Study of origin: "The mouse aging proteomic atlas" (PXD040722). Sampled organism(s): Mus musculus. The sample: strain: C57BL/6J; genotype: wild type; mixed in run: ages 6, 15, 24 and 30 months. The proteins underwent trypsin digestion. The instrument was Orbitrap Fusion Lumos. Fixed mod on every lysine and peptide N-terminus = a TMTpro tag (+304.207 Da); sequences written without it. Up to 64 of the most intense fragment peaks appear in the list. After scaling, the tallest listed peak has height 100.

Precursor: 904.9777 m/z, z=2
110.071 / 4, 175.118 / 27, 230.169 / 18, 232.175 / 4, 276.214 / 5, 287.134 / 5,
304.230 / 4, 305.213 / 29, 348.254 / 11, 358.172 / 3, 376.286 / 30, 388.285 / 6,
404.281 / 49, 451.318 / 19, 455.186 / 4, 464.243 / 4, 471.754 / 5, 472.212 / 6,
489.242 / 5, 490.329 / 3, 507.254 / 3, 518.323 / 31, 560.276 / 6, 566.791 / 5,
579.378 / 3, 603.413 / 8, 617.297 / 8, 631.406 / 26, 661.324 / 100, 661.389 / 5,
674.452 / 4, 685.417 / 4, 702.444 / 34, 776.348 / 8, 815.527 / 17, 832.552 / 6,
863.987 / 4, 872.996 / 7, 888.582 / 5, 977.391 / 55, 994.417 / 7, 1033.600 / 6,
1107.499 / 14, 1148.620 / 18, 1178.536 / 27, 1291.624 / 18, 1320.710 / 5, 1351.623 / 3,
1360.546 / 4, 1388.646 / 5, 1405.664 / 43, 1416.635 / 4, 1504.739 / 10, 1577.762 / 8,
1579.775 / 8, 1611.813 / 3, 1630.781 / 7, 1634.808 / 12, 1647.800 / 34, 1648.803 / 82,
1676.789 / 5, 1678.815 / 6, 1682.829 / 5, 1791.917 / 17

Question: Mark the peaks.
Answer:
y1: 175.118
y2-NH3: 287.134
whole tag: 305.213
int(TAGQ): 358.172
a1: 376.286
b1: 404.281
y4-NH3: 472.212
y4: 489.242
a2: 490.329
b2: 518.323
y5: 560.276
a3: 603.413
b3: 631.406
y6: 661.324
a4: 674.452
b4-NH3: 685.417
b4: 702.444
y7: 776.348
b5: 815.527
y8-NH3: 977.391
y8: 994.417
b6: 1033.600
y9: 1107.499
b7: 1148.620
y10: 1178.536
y11: 1291.624
b9: 1320.710
y12-NH3: 1388.646
y12: 1405.664

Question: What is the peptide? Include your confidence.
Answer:
1. VNLAIW(diox)DTAGQER (90%)

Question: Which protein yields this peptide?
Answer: Ras-related protein Rab-21 (Rab21, P35282), residues 66 to 78.

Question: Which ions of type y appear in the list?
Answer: y1, y4, y5, y6, y7, y8, y9, y10, y11 and y12.